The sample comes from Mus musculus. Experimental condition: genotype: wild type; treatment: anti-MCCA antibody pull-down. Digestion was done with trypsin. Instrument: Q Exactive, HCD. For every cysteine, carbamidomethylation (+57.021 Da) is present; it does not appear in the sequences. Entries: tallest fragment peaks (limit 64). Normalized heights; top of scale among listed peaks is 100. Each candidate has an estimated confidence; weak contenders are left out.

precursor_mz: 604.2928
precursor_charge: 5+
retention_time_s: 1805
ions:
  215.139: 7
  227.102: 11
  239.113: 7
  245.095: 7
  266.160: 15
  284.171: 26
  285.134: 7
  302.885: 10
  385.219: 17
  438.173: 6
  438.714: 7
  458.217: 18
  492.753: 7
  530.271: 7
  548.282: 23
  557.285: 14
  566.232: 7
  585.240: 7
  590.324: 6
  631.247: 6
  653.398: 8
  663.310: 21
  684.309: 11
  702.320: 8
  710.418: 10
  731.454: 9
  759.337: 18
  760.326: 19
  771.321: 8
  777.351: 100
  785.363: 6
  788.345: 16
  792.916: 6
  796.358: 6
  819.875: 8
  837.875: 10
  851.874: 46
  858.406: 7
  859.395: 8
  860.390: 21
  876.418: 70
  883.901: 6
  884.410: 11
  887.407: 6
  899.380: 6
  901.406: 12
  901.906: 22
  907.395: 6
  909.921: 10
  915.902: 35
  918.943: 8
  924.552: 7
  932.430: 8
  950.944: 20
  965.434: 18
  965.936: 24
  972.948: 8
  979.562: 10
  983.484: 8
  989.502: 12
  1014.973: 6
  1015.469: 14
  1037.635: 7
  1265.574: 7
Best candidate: VVGRPM(ox)PETFWFHN(deam)GQQIVNDYTHK [55%]; or VVGRP(ox)MPETFWFHN(deam)GQQIVNDYTHK [10%]; or VVGRPMP(ox)ETFWFHN(deam)GQQIVNDYTHK [10%]; or other [25%]
Same sequence; the site is what is uncertain.
Observed mass: 3016.428 Da
What each peak is for the leading candidate: 227.10 = internal-PE, 239.11 = internal-TH, 245.10 = internal-PM(ox), 266.16 = y2-H2O, 284.17 = y2, 285.13 = internal-FH, 385.22 = y3, 438.17 = internal-HN(deam)GQ, 438.71 = y7^2+, 458.22 = internal-GRPM(ox), 530.27 = y4-H2O, 548.28 = y4, 663.31 = y5, 759.34 = y6-H2O, 760.33 = y6-NH3, 777.35 = y6, 858.41 = b14^2+, 859.40 = y7-NH3, 876.42 = y7, 950.94 = b16^2+, 989.50 = y8, 1014.97 = b17^2+, 1015.47 = b17^2+ iso1